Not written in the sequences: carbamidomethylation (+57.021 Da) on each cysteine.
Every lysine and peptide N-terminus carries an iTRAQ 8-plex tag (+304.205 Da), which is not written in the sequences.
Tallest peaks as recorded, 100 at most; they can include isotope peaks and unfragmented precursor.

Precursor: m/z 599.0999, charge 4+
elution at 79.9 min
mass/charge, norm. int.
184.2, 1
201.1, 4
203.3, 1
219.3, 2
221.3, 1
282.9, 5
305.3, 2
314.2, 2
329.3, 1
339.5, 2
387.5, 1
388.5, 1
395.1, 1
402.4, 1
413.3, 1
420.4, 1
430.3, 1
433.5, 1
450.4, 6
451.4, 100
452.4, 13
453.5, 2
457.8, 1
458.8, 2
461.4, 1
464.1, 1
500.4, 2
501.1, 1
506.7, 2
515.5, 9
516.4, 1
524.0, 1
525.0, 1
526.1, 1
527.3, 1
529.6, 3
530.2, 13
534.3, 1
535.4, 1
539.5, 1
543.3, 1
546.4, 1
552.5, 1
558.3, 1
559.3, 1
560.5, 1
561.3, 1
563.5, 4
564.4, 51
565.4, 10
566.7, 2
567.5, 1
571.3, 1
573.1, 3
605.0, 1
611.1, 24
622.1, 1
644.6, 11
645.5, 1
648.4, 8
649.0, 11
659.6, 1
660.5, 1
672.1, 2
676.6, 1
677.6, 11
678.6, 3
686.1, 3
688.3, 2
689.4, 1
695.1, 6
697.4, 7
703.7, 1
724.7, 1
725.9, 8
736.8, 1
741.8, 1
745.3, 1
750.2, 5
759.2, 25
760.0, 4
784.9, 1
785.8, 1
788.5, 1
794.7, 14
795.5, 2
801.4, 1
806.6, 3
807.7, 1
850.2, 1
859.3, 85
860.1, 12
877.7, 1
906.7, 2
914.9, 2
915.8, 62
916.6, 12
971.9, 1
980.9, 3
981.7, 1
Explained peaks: 451.4: y1 +K, 564.4: y2 +L, 282.9: y2 2+, 677.6: y3 +L, 806.6: y4 +E, 644.6: b8 2+, 695.1: b9 2+ +T, 759.2: b10 2+ +Q, 794.7: b11 2+ +A, 859.3: b12 2+ +E, 915.8: b13 2+ +L, 686.1: b9-H2O 2+, 750.2: b10-H2O 2+, 515.5: b6 2+ or b2-H2O, 452.4: y1 13C, 565.4: y2 13C, 678.6: y3 13C, 807.7: y4 13C
Suggested sequence: DINRLLEETQAELLK (99%)
Modified residues: only the fixed ones
Chemical formula: C91[13C]14H181N27[15N]2O33
Explained intensity: 68%
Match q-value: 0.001
Observed mass: 2392.370 Da

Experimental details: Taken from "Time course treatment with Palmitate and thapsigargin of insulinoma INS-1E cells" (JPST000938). The biological source of the sample is Rattus rattus. Recorded for this sample: material: INS-1E insulinoma cells; strain: INS-1E. Enzyme: trypsin. Instrument used: LTQ Orbitrap Velos. Fragmentation used: CID. Low-resolution MS/MS; allow 0.5 m/z on fragment masses.